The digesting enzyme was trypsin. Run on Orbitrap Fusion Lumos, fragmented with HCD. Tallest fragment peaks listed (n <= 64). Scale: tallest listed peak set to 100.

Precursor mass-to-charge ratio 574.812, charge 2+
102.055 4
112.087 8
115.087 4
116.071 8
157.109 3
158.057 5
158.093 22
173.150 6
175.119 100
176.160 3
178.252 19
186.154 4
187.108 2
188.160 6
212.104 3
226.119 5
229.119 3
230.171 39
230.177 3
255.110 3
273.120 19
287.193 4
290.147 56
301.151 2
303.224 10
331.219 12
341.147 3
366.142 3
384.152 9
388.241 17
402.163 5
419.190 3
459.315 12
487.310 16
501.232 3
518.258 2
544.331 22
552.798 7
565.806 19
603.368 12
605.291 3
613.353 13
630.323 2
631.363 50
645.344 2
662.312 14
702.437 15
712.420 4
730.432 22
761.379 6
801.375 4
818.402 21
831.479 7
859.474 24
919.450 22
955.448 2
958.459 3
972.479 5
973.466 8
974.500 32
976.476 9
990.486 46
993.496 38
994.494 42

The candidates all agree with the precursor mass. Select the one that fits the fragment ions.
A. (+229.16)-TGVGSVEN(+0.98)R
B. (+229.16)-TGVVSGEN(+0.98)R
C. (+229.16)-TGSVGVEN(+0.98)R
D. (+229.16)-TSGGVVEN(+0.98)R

(A)
Matches among the b and y ions: 16 for A, 12 for B, 12 for C and 10 for D.

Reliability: confident, 99%
Fragment matches: 102.055 imm E, 112.087 imm R-NH3, 157.109 y1-H2O+, 158.093 y1-NH3+, 175.119 y1+, 187.108 SV internal, 229.119 VE internal, 230.171 intact tag, 273.120 y2-NH3+, 290.147 y2+, 301.151 GVGS internal, 303.224 a1+, 331.219 b1+, 388.241 b2+, 402.163 y3-NH3+, 419.190 y3+, 459.315 a3+, 487.310 b3+, 501.232 y4-NH3+, 518.258 y4+, 544.331 b4+, 565.806 precursor-H2O++, 603.368 a5+, 605.291 y5+, 613.353 b5-H2O+, 631.363 b5+, 662.312 y6+, 702.437 a6+, 712.420 b6-H2O+, 730.432 b6+, 761.379 y7+, 801.375 y8-NH3+, 818.402 y8+, 831.479 a7+, 859.474 b7+, 974.500 b8+